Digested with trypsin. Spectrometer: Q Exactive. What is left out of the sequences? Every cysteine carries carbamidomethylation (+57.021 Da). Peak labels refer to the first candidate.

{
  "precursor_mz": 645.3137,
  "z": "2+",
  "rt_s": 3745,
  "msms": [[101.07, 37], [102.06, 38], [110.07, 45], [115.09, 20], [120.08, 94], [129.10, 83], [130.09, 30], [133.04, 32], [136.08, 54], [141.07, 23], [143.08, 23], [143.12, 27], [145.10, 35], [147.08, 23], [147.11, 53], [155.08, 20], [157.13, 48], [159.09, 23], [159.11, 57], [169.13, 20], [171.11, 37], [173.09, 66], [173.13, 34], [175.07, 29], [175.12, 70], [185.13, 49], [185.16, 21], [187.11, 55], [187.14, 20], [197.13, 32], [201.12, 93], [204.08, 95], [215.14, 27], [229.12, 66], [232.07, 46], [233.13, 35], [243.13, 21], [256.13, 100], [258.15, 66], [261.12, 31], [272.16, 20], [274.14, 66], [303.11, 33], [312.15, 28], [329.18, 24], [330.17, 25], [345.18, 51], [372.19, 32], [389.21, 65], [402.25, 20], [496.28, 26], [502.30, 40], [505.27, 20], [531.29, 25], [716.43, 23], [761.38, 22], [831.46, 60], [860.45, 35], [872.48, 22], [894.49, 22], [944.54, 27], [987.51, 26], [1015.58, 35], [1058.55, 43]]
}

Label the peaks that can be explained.
a2 204.08
y1 175.12
b2 232.07
y10 1058.55
immonium E 102.06
b3 303.11
a1 133.04
y9 987.51
y5 531.29
y8 872.48
y4 402.25

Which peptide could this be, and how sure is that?
  CAADDIIEAVGR (confidence 99%)

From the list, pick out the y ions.
y1, y4, y5, y8, y9 and y10.